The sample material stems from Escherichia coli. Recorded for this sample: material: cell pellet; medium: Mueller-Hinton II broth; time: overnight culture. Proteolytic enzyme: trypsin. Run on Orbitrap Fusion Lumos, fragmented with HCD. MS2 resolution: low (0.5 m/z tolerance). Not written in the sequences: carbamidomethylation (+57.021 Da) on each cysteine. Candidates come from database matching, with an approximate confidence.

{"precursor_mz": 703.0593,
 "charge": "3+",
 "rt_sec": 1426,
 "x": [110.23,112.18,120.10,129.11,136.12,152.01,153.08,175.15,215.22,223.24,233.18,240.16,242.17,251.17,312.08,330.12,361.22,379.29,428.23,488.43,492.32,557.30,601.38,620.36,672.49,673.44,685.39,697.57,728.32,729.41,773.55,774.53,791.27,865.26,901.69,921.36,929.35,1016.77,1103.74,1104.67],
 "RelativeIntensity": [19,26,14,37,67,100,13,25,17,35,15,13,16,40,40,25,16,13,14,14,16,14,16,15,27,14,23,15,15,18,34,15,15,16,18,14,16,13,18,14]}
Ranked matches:
* HLQLQQQQSDKTALTVIR, 0.99
Mods: none
Elemental formula: C90H155N29O29
Monoisotopic mass: 2106.1546 Da
Mass error: +0.7 ppm
Intensity explained: 43%
Backbone bonds with an ion: 11 of 17
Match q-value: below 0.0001
Taxon: Escherichia coli
Order taken from the database: H1-L2, D10-K11, T15-I17
What each peak is: 175.15 y1; 488.43 y4; 601.38 y5; 672.49 y6; 773.55 y7; 1016.77 y9; 1103.74 y10; 865.26 y15++; 929.35 y16++; 251.17 b2; 379.29 b3; 492.32 b4; 620.36 b5; 233.18 b2-H2O; 361.22 b3-H2O; 223.24 a2; 901.69 y8 or b16-H2O++; 673.44 y6 iso1; 774.53 y7 iso1; 1104.67 y10 iso1